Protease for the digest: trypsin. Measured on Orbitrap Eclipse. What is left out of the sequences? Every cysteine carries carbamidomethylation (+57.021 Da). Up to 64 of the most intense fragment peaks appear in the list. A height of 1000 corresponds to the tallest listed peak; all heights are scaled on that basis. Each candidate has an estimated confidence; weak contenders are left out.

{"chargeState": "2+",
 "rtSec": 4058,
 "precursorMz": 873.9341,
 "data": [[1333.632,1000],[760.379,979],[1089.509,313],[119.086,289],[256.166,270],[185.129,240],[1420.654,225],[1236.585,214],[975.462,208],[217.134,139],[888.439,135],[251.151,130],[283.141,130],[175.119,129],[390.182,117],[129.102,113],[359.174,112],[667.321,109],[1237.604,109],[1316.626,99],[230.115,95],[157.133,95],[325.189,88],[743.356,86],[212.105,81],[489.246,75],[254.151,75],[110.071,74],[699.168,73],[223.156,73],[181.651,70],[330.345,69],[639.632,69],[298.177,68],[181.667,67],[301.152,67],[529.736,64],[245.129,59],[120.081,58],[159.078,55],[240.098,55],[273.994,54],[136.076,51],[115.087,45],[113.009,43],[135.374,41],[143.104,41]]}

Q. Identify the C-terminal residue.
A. Arginine (R).

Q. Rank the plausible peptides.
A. IAAASPFNSQPNCTLR
Est. probability: 99%
Lower-ranked matches: -

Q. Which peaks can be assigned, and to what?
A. 175.119: y1, 760.379: y6, 888.439: y7, 975.462: y8, 1089.509: y9, 1236.585: y10, 1333.632: y11, 667.321: y11++, 1420.654: y12, 185.129: b2, 256.166: b3, 743.356: y6-NH3, 157.133: a2, 159.078: internal AS, 212.105: internal PN, 217.134: internal PF-CO, 230.115: internal AAS, 245.129: internal PF, 301.152: internal AAAS, 359.174: internal PFN, 120.081: immonium F

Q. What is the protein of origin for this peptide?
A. Uncharacterized membrane protein Rv3691 (Rv3691, O69659), residues 135 to 150.

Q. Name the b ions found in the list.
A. b2 and b3.

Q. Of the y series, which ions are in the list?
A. y1, y6, y7, y8, y9, y10, y11 and y12.